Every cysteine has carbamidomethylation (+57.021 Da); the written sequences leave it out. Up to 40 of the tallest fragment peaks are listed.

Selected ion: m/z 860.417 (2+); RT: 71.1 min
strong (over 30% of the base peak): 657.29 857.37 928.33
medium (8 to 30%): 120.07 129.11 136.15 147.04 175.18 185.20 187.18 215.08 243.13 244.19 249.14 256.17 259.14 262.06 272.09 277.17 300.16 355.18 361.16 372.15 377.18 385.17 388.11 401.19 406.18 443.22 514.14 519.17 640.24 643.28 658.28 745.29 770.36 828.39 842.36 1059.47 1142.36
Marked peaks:
175.18 y_1+ +R
361.16 y_2+ +W
657.29 y_5+ +PAQ
770.36 y_6+ +L
857.37 y_7+ +S
928.33 y_8+ +A
1059.47 y_9+ +M
256.17 b_3+ +AAI
385.17 b_4+ +E
514.14 b_5+ +E
640.24 y_5-NH3+
643.28 b_6-H2O+
658.28 y_5+ 13C
Suggested sequence: AAIEEM(+15.99)MASLPAQWR
ID confidence: 0.95
Explained intensity: 54%; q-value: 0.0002; Neutral mass: 1718.819 Da; Order not fixed by the main ion series: A1-I3, P11-Q13

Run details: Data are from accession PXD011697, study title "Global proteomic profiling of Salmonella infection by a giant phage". The sample analysed here came from Salmonella phage SPN3US. Sample conditions: material: cells; medium: M9CA medium with glucose. Proteins were digested with trypsin. The spectra were recorded on Orbitrap Fusion Lumos. The fragment scans are low resolution (about ±0.5 m/z).